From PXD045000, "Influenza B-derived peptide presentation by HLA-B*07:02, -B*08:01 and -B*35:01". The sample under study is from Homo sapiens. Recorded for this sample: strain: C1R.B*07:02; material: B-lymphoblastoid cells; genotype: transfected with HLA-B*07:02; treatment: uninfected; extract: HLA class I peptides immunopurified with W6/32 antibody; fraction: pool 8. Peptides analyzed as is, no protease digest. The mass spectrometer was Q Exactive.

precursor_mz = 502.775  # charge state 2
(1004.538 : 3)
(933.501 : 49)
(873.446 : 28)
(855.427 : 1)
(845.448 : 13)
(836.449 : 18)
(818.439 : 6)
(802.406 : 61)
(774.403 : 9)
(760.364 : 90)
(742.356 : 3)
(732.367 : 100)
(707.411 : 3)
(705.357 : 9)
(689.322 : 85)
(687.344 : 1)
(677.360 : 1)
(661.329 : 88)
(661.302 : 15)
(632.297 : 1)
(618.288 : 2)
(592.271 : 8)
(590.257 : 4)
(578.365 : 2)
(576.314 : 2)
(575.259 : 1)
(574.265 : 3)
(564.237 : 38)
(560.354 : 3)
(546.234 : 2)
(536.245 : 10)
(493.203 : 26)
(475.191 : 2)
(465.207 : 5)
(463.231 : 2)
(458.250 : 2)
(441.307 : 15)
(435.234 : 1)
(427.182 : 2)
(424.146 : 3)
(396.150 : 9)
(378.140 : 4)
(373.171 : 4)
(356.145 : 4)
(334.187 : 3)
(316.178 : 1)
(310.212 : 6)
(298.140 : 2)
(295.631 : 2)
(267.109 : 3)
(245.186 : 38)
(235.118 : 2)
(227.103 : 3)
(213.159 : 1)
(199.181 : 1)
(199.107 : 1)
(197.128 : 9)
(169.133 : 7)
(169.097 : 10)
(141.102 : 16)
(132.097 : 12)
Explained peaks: 141.102 is a2+, 169.097 is b2+, 245.186 is y2+, 298.140 is b3+, 310.212 is int(PVL), 334.187 is int(HPV), 356.145 is int(PEE), 378.140 is int(EEH-H2O), 396.150 is int(EEH), 427.182 is b4+, 441.307 is y4+, 458.250 is y8-H2O++, 463.231 is int(EHPV), 493.203 is int(PEEH), 536.245 is a5+, 546.234 is b5-H2O+, 564.237 is b5+, 578.365 is y5+, 590.257 is int(PEEHP), 689.322 is int(PEEHPV), 707.411 is y6+, 732.367 is a7+, 742.356 is b7-H2O+, 760.364 is b7+, 818.439 is y7-H2O+, 836.449 is y7+, 845.448 is a8+, 855.427 is b8-H2O+, 873.446 is b8+, 933.501 is y8+, 1004.538 is precursor+
Sequence: APEEHPVLL
Certainty: confident, 99%
Other contenders: n/a
Modified residues: none | Chemical formula: C46H73N11O14 | Explained intensity: 69% | Bond coverage: 7 of 8 | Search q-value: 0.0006 | Observed mass: 1003.535 Da | Stretches of unproven order: P6-V7